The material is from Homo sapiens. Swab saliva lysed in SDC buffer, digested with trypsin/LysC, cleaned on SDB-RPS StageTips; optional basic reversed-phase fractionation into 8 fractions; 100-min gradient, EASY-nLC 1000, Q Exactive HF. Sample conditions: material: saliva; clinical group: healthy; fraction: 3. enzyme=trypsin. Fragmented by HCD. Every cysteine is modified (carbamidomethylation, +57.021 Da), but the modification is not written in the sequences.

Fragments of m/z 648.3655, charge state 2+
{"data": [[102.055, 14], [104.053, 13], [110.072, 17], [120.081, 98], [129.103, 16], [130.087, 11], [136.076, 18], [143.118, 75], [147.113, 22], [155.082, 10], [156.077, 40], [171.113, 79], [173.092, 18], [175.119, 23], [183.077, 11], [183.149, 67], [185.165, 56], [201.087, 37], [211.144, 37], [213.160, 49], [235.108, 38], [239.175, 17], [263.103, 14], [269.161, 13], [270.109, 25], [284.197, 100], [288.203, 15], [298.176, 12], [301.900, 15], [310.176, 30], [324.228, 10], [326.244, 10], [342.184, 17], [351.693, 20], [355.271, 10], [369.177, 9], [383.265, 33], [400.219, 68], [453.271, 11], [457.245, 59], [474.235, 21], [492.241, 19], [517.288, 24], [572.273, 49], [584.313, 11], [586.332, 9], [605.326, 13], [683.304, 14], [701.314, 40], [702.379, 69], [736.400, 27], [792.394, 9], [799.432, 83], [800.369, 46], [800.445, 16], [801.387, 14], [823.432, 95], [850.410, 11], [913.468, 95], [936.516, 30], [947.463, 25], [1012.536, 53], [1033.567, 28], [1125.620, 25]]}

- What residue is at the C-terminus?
  K (lysine).

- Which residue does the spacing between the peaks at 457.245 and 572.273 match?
  The residue mass of asparagine (N) with deamidation is 115.027, which matches the gap of 115.028.

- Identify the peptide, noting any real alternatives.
  AVIVLVEN(deam)FYK
Assignment confidence: near certain, 99%

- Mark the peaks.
  102.055	immonium E
120.081	immonium F
129.103	y1-H2O
130.087	y1-NH3
136.076	immonium Y
143.118	a2
147.113	y1
171.113	b2
185.165	VI-CO internal
213.160	VI internal
235.108	N(deam)F-CO internal
263.103	N(deam)F internal
284.197	b3
310.176	y2
326.244	IVL internal
355.271	a4
383.265	b4
457.245	y3
572.273	y4
683.304	y5-H2O
701.314	y5
913.468	y7
1012.536	y8
1125.620	y9
Likely also present: MPLLELGGETTPPLSTER (3+, m/z 647.67): y1 175.119, b3 342.184, y4 492.241, b5 584.313, y5 605.326, y6 702.379, y7 799.432